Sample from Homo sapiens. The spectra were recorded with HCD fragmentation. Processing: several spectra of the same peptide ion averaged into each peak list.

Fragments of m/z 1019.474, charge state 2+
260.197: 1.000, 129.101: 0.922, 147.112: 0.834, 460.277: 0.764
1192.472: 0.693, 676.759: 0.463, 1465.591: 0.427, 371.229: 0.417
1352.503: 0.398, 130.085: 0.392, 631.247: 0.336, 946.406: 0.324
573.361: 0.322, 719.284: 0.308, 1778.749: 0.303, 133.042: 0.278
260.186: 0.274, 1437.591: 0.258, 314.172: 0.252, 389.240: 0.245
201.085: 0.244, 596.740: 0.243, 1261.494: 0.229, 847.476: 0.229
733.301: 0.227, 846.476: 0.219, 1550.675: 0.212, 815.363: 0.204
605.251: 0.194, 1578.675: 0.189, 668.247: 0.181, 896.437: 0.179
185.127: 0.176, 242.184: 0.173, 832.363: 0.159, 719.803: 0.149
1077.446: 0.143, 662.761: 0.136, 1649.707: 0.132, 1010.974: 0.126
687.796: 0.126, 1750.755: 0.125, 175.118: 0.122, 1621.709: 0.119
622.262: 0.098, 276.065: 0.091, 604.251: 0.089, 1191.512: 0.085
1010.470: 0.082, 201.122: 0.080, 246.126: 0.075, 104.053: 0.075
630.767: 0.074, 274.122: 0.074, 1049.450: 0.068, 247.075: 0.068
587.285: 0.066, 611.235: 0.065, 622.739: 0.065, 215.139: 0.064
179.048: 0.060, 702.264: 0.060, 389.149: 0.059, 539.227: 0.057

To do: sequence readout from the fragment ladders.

From precursor m/z 1019.474 and charge 2+, the neutral mass comes to 2036.933 Da.

Series: y; read from: C-terminus; start: water plus a proton (19.018):
y1 147.112: +128.094 = K
y2 260.197: +113.085 = L/I
y3 389.240: +129.043 = E
y4 460.277: +71.037 = A
y5 573.361: +113.084 = L/I
y7 846.476: +273.115 = possibly S + W
Intact peptide (MH+) less the final y ion: 1191.46 = a stretch that the mass alone does not identify

Beginning at a proton (1.007), read the b ions from the N-terminus:
b2 247.075: +246.068 = possibly D + M
b 604.251: +357.176 = a stretch that the mass alone does not identify
b 719.284: +115.033 = D
b 832.363: +113.079 = L/I
b 946.406: +114.043 = N
b 1077.446: +131.040 = M
b 1192.472: +115.026 = D
b 1352.503: +160.031 = possibly C + G
b 1465.591: +113.088 = L/I
b 1578.675: +113.084 = L/I
b 1649.707: +71.032 = A
b 1778.749: +129.042 = E
Interval from the last b ion to the full peptide (MH+ less H2O): 241.18 = possibly K + L/I

Combined: [gap 246.068][gap 357.176]DLNMD[gap 160.031]LLAELK. These steps give only the mass of each gap. Mass does not tell L from I, so L stands for either.

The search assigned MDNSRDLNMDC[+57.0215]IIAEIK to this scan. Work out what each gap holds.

- MD: calculated 246.067, observed 246.068
- NSR: calculated 357.176, observed 357.176
- C[+57.0215]: calculated 160.031, observed 160.031
Its calculated mass is 2036.933 Da, and the precursor gives 2036.933.

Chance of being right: 99%
Peak annotations:
* 147.112 = y1 +K
* 260.197 = y2 +I
* 389.240 = y3 +E
* 460.277 = y4 +A
* 573.361 = y5 +I
* 846.476 = y7 +C[+57.0215]I
* 896.437 = y15^2
* 247.075 = b2 +MD
* 604.251 = b5 +NSR
* 719.284 = b6 +D
* 832.363 = b7 +L
* 946.406 = b8 +N
* 1077.446 = b9 +M
* 539.227 = b9^2
* 1192.472 = b10 +D
* 596.740 = b10^2
* 1352.503 = b11 +C[+57.0215]
* 676.759 = b11^2
* 1465.591 = b12 +I
* 733.301 = b12^2
* 1578.675 = b13 +I
* 1649.707 = b14 +A
* 1778.749 = b15 +E
* 129.101 = y1-H2O
* 130.085 = y1-NH3
* 242.184 = y2-H2O
* 371.229 = y3-H2O
* 668.247 = b11-NH3^2
* 1049.450 = a9
* 1437.591 = a12
* 1550.675 = a13
* 1621.709 = a14
* 1750.755 = a15
* 1010.470 = precursor-H2O^2
* 185.127 = int IA
* 201.085 = int AE
* 246.126 = int C[+57.0215]I-CO
* 274.122 = int C[+57.0215]I
* 276.065 = int DC[+57.0215]
* 314.172 = int IAE
* 389.149 = int DC[+57.0215]I
* 104.053 = immonium M
* 133.042 = immonium C(cam)
* 847.476 = y7 13C
* 1010.974 = precursor-H2O^2 13C